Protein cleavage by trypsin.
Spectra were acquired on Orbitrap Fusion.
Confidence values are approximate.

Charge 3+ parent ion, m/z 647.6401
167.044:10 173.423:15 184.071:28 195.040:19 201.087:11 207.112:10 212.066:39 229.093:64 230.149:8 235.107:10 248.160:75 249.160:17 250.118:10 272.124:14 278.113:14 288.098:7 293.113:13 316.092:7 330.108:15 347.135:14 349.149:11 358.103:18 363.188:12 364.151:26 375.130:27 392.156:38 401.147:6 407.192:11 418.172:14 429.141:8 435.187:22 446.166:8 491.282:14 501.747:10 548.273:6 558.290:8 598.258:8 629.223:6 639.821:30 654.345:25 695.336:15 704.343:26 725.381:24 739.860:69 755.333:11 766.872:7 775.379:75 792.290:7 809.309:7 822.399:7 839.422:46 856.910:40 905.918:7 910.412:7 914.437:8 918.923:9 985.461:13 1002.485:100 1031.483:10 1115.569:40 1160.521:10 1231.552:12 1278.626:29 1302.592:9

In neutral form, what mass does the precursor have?
Using (m/z − 1.00728) × 3, the mass is 1939.898 Da.

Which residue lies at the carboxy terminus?
Lysine, K.

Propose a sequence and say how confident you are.
NNYAAEYIYNAYKDTK (99%)

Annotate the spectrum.
248.160 is y2+ | 363.188 is y3+ | 491.282 is y4+ | 654.345 is y5+ | 725.381 is y6+ | 839.422 is y7+ | 1002.485 is y8+ | 501.747 is y8++ | 1115.569 is y9+ | 558.290 is y9++ | 1278.626 is y10+ | 639.821 is y10++ | 704.343 is y11++ | 739.860 is y12++ | 775.379 is y13++ | 856.910 is y14++ | 229.093 is b2+ | 392.156 is b3+ | 230.149 is y2-H2O+ | 822.399 is y7-NH3+ | 985.461 is y8-NH3+ | 695.336 is y11-H2O++ | 766.872 is y13-NH3++ | 212.066 is b2-NH3+ | 375.130 is b3-NH3+ | 446.166 is b4-NH3+ | 809.309 is b7-NH3+ | 201.087 is internal AE | 207.112 is internal YA-CO | 235.107 is internal YA | 250.118 is internal NY-CO | 272.124 is internal AAE | 278.113 is internal NY | 293.113 is internal EY | 349.149 is internal NYA | 364.151 is internal AEY | 407.192 is internal YKD | 435.187 is internal YAAE

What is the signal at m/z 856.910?
mz=856.910; ion=y14++; description=the last 14 residues (YAAEYIYNAYKDTK), charge 2+

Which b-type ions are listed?
b2 and b3.

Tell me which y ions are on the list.
y2, y3, y4, y5, y6, y7, y8, y9, y10, y11, y12, y13 and y14.

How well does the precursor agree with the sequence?
Calculated m/z 647.6390 implies an error of +1.7 ppm.